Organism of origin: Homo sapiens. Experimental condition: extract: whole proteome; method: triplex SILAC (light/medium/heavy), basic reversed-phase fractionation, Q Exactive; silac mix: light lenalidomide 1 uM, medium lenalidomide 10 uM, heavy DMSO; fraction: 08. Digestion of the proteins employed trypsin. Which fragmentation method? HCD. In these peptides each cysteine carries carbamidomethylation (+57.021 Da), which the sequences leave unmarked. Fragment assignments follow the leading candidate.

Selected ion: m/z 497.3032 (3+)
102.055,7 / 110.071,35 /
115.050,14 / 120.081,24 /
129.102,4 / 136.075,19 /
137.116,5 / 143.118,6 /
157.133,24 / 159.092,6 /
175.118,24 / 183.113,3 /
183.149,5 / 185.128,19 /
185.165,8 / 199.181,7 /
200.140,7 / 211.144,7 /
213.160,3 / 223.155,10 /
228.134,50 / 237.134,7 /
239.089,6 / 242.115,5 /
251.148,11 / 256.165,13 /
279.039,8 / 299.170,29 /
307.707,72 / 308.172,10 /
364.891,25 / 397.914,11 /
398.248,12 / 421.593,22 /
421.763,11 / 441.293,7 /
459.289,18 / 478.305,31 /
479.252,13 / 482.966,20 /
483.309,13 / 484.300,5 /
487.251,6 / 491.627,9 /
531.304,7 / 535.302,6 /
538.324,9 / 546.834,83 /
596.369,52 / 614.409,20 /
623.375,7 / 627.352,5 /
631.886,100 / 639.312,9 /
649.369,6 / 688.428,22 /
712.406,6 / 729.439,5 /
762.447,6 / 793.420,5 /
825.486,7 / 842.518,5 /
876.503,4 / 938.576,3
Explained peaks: 175.118 -> y1 +R; 614.409 -> y5; 307.707 -> y5^2+; 729.439 -> y6 +D; 842.518 -> y7 +L; 421.763 -> y7^2+; 478.305 -> y8^2+ +L; 546.834 -> y9^2+ +H; 596.369 -> y10^2+ +V; 397.914 -> y10^3+; 631.886 -> y11^2+ +A; 421.593 -> y11^3+; 688.428 -> y12^2+ +L; 459.289 -> y12^3+; 115.050 -> b1 +(+43.01)-A; 228.134 -> b2 +L; 299.170 -> b3 +A; 535.302 -> b5 +VH; 484.300 -> y4-NH3; 712.406 -> y6-NH3; 825.486 -> y7-NH3; 938.576 -> y8-NH3; 538.324 -> y9-NH3^2+; 623.375 -> y11-NH3^2+; 200.140 -> a2; 491.627 -> precursor-NH3^3+; 157.133 -> int LA-CO; 185.128 -> int LA; 223.155 -> int HL-CO; 237.134 -> int VH; 251.148 -> int HL; 308.172 -> int AVH; 110.071 -> immonium H; 398.248 -> y10^3+ 13C
Potential peptides:
* (+43.01)-ALAVHLLDLGLRR | 99%
Elemental formula: C66H116N22O17
Precursor mass error: -0.7 ppm
Protein's organism: Homo sapiens
Stretches of unproven order: L9-R12